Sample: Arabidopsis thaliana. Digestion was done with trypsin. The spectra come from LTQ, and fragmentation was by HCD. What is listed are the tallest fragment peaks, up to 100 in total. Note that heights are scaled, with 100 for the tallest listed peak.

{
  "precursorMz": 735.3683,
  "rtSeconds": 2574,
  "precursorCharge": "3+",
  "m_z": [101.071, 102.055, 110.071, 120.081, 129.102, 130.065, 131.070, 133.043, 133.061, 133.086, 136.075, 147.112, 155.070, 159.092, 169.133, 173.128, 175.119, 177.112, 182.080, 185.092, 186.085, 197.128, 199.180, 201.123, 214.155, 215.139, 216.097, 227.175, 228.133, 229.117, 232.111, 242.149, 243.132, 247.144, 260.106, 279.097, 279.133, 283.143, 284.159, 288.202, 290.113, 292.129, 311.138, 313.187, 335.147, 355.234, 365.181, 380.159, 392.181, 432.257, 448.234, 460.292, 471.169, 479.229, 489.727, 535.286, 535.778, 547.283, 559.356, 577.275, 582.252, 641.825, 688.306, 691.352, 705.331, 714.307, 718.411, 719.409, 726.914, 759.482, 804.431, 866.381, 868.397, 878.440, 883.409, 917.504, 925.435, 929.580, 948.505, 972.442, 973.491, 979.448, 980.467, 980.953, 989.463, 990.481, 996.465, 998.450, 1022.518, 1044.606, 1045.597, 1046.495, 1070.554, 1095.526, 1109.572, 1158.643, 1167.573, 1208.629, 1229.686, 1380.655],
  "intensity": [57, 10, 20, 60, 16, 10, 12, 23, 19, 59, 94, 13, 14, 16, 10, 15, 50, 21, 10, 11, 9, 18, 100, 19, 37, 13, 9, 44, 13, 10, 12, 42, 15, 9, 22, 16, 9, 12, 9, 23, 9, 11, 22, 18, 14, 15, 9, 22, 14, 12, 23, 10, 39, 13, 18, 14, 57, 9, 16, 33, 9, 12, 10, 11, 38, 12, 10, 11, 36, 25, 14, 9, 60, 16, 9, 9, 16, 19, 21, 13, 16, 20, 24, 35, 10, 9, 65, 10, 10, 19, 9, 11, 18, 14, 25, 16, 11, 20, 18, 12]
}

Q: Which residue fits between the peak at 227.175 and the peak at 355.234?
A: Difference 128.059, in line with glutamine (Q) (residue mass 128.059).

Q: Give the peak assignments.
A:
* 101.071 = Imm-Q
* 102.055 = Imm-E
* 110.071 = Imm-H
* 120.081 = Imm-F
* 133.043 = Imm-C(cam)
* 136.075 = Imm-Y
* 175.119 = y1
* 199.180 = a2
* 227.175 = b2
* 313.187 = int LQA
* 335.147 = y2
* 355.234 = b3
* 448.234 = y3
* 489.727 = y7-H2O++
* 577.275 = y4
* 688.306 = y5-NH3
* 705.331 = y5
* 868.397 = y6
* 925.435 = y15++
* 980.467 = y16-H2O++
* 980.953 = y16-NH3++
* 989.463 = y16++
* 1095.526 = y8
* 1109.572 = b10
* 1380.655 = y11

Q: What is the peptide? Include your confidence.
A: ILQAFNHGDLVQYQELC[Carbamidomethyl]R (0.99)

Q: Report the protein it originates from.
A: 26S proteasome non-ATPase regulatory subunit 13 homolog A (RPN9A, Q8RWF0), residues 241 to 258; the same sequence is also encoded elsewhere (other genes: 5).

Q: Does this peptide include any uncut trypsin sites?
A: None were missed.

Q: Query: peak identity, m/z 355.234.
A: It is b3 at m/z 355.234: the first 3 residues (ILQ), charge 1+.

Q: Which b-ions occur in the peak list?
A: b2, b3 and b10.